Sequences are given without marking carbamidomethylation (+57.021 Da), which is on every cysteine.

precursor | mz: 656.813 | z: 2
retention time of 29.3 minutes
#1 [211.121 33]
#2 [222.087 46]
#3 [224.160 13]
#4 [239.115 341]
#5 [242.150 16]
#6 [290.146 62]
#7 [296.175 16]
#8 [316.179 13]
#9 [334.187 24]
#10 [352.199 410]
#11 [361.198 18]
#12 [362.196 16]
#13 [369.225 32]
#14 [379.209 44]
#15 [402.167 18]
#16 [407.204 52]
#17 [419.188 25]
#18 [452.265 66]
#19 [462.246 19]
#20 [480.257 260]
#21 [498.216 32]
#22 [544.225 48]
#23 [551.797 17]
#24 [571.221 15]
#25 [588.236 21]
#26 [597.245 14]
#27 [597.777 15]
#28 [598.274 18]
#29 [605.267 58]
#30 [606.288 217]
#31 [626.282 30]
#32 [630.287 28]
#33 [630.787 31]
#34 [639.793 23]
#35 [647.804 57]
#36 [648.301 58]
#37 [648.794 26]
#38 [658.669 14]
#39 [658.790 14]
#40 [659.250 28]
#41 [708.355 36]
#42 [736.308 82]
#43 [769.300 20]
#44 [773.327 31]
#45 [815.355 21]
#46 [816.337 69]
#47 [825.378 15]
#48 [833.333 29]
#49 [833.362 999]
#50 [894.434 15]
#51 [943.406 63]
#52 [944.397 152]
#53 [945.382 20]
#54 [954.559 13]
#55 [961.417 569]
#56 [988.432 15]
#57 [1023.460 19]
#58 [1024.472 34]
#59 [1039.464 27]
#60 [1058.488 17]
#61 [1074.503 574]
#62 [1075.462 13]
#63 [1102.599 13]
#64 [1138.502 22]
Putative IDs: {"THIQPMWEDR": 0.99}
Modified residues: none; Calculated mass: 1311.6030 Da; Share of listed intensity explained: 86%; Precursor neutral mass: 1311.611 Da; Residues the ladder does not order: none
Fragment matches: 211.121 a2, 239.115 b2, 242.150 int IQ, 290.146 y2, 334.187 b3-H2O, 352.199 b3, 379.209 int HIQ, 402.167 y3-NH3, 419.188 y3, 452.265 a4, 462.246 b4-H2O, 480.257 b4, 544.225 int PMWE, 588.236 y4-NH3, 597.777 y9-NH3^2, 598.274 y9-NH3^2+i, 605.267 y4, 606.288 y9^2, 647.804 p-H2O^2, 648.301 p-NH3^2, 659.250 int PMWED, 708.355 b6, 736.308 y5, 815.355 y6-H2O, 816.337 y6-NH3, 833.362 y6, 894.434 b7, 943.406 y7-H2O, 944.397 y7-NH3, 961.417 y7, 1074.503 y8, 1138.502 b9

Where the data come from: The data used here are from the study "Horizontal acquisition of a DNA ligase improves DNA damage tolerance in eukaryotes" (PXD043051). Species sampled: Adineta vaga. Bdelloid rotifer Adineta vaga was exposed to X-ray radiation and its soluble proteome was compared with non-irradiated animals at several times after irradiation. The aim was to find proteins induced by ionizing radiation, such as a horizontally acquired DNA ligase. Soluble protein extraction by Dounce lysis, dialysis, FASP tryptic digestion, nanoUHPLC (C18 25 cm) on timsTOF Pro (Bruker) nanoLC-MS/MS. Sample details: material: whole animal soluble protein extract. Enzyme: trypsin. For these measurements the instrument was timsTOF Pro.